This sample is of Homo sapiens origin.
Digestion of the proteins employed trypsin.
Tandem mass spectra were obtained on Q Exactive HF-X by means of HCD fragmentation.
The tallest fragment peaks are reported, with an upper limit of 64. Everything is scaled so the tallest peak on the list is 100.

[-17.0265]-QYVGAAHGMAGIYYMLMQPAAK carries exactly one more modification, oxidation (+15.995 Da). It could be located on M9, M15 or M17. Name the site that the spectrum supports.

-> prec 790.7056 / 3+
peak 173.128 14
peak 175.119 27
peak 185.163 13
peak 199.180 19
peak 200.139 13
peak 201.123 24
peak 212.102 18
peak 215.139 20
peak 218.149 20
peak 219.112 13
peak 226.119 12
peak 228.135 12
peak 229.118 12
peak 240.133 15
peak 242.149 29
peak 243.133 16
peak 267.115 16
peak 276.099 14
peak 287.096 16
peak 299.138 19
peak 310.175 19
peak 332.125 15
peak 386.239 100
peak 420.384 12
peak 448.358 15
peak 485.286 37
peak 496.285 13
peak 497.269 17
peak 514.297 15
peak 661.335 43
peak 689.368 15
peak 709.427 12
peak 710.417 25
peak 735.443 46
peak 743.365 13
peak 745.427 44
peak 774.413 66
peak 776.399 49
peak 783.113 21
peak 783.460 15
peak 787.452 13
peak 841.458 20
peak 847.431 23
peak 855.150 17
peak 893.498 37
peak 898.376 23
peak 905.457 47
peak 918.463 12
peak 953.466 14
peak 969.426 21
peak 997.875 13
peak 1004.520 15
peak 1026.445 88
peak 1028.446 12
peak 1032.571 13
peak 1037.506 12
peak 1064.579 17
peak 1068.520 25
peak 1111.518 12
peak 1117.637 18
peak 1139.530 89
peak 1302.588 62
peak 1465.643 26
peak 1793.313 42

The location is M17: [-17.0265]-QYVGAAHGMAGIYYMLM[+15.9949]QPAAK. With the modification on M17 there is a fit to y6 at 661.335 and y7 at 774.413; with it on M15 there is not. Localization to M17 is in line with y7 at 774.413, b11 at 1026.445 and b12 at 1139.530; localization to M9 is not.

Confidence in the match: 0.99
Peak labels: y2-H2O 200.14 | y2-NH3 201.12 | y2 218.15 | internal QP 226.12 | internal VGA 228.14 | internal PAA 240.13 | internal AGI 242.15 | internal M[+15.9949]Q 276.10 | y4 386.24 | y5-NH3 497.27 | y5 514.30 | y6 661.34 | y7-CH4SO 710.42 | y7 774.41 | y8-CH4SO 841.46 | b9 898.38 | y8 905.46 | b10 969.43 | y9-CH4SO 1004.52 | b11 1026.45 | y9 1068.52 | b12 1139.53 | b13 1302.59 | b14 1465.64